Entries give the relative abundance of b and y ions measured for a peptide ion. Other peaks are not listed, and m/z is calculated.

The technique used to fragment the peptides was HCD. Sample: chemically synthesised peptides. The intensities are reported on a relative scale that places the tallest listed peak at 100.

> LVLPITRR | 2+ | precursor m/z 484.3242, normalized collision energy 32
175.119 39.0 y1
213.160 98.0 b2
321.706 100.0 y5 2+
326.244 7.0 b3
331.220 2.0 y2
378.248 85.0 y6 2+
423.297 1.0 b4
427.782 17.0 y7 2+
432.268 5.0 y3
545.352 5.0 y4
642.405 83.0 y5
755.489 19.0 y6
793.529 9.0 b7
854.557 3.0 y7

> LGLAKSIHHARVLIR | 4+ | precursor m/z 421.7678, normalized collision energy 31
171.113 21.0 b2
175.119 11.0 y1
284.197 2.0 b3
288.203 2.0 y2
288.856 5.0 y7 3+
334.542 5.0 y8 3+
364.250 7.0 y6 2+
401.247 4.0 y10 3+
432.780 24.0 y7 2+
443.946 21.0 y11 3+
467.625 38.0 y12 3+
501.309 22.0 y8 2+
505.319 17.0 y13 3+
524.327 100.0 y14 3+
557.851 15.0 y9 2+
570.361 1.0 b6
592.854 6.0 b11 2+
601.367 80.0 y10 2+
642.388 1.0 b12 2+
665.415 24.0 y11 2+
700.933 29.0 y12 2+

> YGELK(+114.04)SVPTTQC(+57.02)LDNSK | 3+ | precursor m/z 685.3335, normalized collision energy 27
147.113 4.0 y1
221.092 12.0 b2
234.145 4.0 y2
348.188 8.0 y3
350.135 19.0 b3
368.668 2.0 y6 2+
463.215 23.0 y4
483.221 4.0 y8 2+
533.745 1.0 y9 2+
545.282 2.0 b9 2+
576.299 15.0 y5
582.272 100.0 y10 2+
631.806 5.0 y11 2+
705.357 16.0 b5
736.329 40.0 y6
792.389 12.0 b6
796.393 6.0 y13 2+
852.933 3.0 y14 2+
864.388 20.0 y7
891.457 43.0 b7
917.454 1.0 y15 2+
945.965 3.0 y16 2+
965.436 26.0 y8
1066.483 16.0 y9
1089.557 3.0 b9
1163.536 58.0 y10
1190.605 2.0 b10
1262.604 1.0 y11
1349.637 3.0 y12

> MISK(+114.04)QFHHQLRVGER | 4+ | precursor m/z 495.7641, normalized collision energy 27
175.119 1.0 y1
245.132 5.0 b2
429.251 1.0 y7 2+
497.781 7.0 y8 2+
550.297 5.0 y12 3+
566.310 5.0 y9 2+
574.302 2.0 b4
579.308 100.0 y13 3+
617.003 31.0 y14 3+
639.844 4.0 y10 2+
703.874 7.0 y11 2+
868.459 1.0 y13 2+

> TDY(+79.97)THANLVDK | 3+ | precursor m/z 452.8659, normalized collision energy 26
147.113 19.0 y1
217.082 12.0 b2
262.140 14.0 y2
349.613 6.0 b5 2+
361.208 7.0 y3
398.719 5.0 y7 2+
442.153 5.0 b7 2+
449.243 8.0 y8 2+
460.112 2.0 b3
498.695 4.0 b8 2+
548.229 2.0 b9 2+
570.758 62.0 y9 2+
588.335 8.0 y5
605.742 2.0 b10 2+
628.271 100.0 y10 2+
659.372 12.0 y6
698.218 2.0 b5
796.431 4.0 y7
897.479 2.0 y8
996.382 3.0 b8

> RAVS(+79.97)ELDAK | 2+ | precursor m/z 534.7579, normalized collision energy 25
147.113 26.0 y1
218.150 100.0 y2
228.146 2.0 b2
327.214 7.0 b3
333.177 14.0 y3
426.187 3.0 b7 2+
446.261 9.0 y4
575.304 8.0 y5
623.255 4.0 b5
736.339 8.0 b6
742.302 3.0 y6
851.366 74.0 b7
922.403 20.0 b8

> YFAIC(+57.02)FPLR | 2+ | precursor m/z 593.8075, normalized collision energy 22
175.119 2.0 y1
311.139 54.0 b2
346.681 4.0 y5 2+
382.176 50.0 b3
385.256 13.0 y3
403.223 5.0 y6 2+
438.742 13.0 y7 2+
495.260 13.0 b4
512.276 11.0 y8 2+
532.324 22.0 y4
655.291 6.0 b5
692.355 74.0 y5
802.359 3.0 b6
805.439 39.0 y6
876.476 100.0 y7
1023.544 5.0 y8

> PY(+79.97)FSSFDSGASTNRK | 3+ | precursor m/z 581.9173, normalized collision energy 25
147.113 6.0 y1
259.656 3.0 y4 2+
303.172 26.0 y5 2+
303.214 2.0 y2
338.690 20.0 y6 2+
341.090 15.0 b2
367.201 30.0 y7 2+
410.717 100.0 y8 2+
417.257 8.0 y3
468.231 23.0 y9 2+
488.158 13.0 b3
518.305 27.0 y4
541.765 3.0 y10 2+
575.190 10.0 b4
605.337 81.0 y5
628.797 8.0 y12 2+
662.222 37.0 b5
676.374 27.0 y6
702.331 26.0 y13 2+
733.395 42.0 y7
799.320 8.0 b14 2+
809.291 13.0 b6
820.427 25.0 y8
823.846 13.0 y14 2+
924.318 60.0 b7
935.454 10.0 y9
1011.350 2.0 b8
1068.371 11.0 b9
1139.408 2.0 b10

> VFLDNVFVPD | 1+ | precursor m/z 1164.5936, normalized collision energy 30
231.098 36.0 y2
247.144 69.0 b2
360.228 21.0 b3
475.255 22.0 b4
589.298 100.0 b5
688.366 79.0 b6
835.435 51.0 b7
934.503 18.0 b8